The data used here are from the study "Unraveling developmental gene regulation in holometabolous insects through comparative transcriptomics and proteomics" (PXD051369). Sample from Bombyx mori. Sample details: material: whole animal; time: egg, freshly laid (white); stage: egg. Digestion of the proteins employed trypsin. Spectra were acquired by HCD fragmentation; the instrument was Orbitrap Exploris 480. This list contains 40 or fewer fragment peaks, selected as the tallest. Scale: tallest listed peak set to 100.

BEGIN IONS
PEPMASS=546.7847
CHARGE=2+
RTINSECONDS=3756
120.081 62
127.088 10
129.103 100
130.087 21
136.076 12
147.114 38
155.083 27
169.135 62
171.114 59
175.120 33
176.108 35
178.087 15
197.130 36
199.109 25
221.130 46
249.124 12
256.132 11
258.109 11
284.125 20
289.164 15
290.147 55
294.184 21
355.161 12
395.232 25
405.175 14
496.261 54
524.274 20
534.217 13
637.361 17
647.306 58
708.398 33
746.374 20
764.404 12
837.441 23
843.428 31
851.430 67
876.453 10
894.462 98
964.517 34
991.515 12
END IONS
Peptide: TPGEALETFK
Confidence in the match: 99%
Alternatives: none found
Mods: none
Theoretical neutral mass: 1091.5499 Da
Precursor mass error: +4.5 ppm
Intensity explained: 60%
Protein: Glutaredoxin domain-containing protein (A0A8R2GBD8)
Protein's organism: Bombyx mori
Observed mass: 1091.555 Da
Residues whose order the peaks leave open: none
Marked peaks:
120.081  imm(F)
127.088  internal PG-CO
129.103  y1-H2O
130.087  y1-NH3
147.114  y1
155.083  internal PG
171.114  a2
199.109  b2
221.130  internal TF-CO
249.124  internal TF
256.132  b3
258.109  internal GEA
284.125  internal PGE
294.184  y2
355.161  internal PGEA
395.232  y3
496.261  y9²⁺
524.274  y4
637.361  y5
708.398  y6
837.441  y7
876.453  y8-H2O
894.462  y8
991.515  y9